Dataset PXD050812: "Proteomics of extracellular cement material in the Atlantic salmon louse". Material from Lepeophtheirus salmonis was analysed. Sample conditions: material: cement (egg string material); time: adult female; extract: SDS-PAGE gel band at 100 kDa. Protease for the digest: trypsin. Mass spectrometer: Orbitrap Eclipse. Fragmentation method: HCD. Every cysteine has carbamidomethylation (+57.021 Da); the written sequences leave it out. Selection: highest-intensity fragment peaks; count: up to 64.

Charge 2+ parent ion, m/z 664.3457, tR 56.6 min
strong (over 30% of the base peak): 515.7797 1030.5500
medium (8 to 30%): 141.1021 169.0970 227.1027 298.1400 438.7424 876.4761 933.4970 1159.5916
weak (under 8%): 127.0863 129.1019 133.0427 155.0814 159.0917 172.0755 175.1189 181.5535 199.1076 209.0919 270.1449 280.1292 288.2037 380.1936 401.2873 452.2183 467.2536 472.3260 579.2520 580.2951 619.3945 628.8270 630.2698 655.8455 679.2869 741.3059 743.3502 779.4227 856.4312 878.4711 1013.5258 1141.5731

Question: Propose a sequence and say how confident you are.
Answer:
- APEPGPCFAIIR (prob. 99%)

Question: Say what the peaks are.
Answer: 175.1189 is y1 | 288.2037 is y2 | 401.2873 is y3 | 472.3260 is y4 | 619.3945 is y5 | 779.4227 is y6 | 876.4761 is y7 | 438.7424 is y7^2+ | 933.4970 is y8 | 467.2536 is y8^2+ | 1030.5500 is y9 | 515.7797 is y9^2+ | 1159.5916 is y10 | 580.2951 is y10^2+ | 628.8270 is y11^2+ | 169.0970 is b2 | 298.1400 is b3 | 452.2183 is b5 | 1013.5258 is y9-NH3 | 1141.5731 is y10-H2O | 280.1292 is b3-H2O | 141.1021 is a2 | 270.1449 is a3 | 127.0863 is PG-CO internal | 155.0814 is PG internal | 199.1076 is PE-CO internal | 209.0919 is PE-H2O internal | 227.1027 is PE internal | 630.2698 is PGPCFA internal | 133.0427 is Imm-C(cam)